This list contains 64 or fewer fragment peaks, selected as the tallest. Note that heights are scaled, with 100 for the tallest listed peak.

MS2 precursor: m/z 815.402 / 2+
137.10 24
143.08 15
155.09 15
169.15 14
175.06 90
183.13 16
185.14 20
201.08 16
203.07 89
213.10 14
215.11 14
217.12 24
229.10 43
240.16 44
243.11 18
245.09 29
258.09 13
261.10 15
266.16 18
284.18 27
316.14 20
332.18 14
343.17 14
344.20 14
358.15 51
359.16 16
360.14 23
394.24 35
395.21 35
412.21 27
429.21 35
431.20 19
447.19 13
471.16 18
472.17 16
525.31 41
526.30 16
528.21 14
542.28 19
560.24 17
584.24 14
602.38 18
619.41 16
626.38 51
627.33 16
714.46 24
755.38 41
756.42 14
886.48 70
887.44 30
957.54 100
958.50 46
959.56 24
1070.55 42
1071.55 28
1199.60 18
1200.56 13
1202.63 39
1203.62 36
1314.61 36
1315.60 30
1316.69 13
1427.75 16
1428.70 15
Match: AMLDELAMETLQEK[Label:13C(6)15N(2)]
How sure: 99%
Modified residues: a heavy SILAC label on K14
Monoisotopic mass: 1628.7881 Da
Matched intensity: 62%
Protein's organism: Homo sapiens
Measured neutral mass: 1628.789 Da
Peak assignments: 137.10 y1-H2O; 155.09 y1; 175.06 a2; 185.14 b2-H2O; 203.07 b2; 266.16 y2-H2O; 284.18 y2; 316.14 b3; 394.24 y3-H2O; 395.21 y3-NH3; 412.21 y3; 431.20 b4; 525.31 y4; 526.30 y4 M+1; 542.28 b5-H2O; 560.24 b5; 626.38 y5; 627.33 y5 M+1; 714.46 y12^2+; 755.38 y6; 756.42 y6 M+1; 886.48 y7; 887.44 y7 M+1; 957.54 y8; 958.50 y8 M+1; 1070.55 y9; 1071.55 y9 M+1; 1199.60 y10; 1314.61 y11; 1315.60 y11 M+1; 1427.75 y12; 1428.70 y12 M+1

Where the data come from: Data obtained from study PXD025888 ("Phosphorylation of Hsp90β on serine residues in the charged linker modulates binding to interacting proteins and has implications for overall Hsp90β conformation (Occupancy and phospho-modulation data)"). Taxon: Homo sapiens. Recorded on Orbitrap Fusion. Fragments were measured at unit resolution, so match them within 0.5 m/z.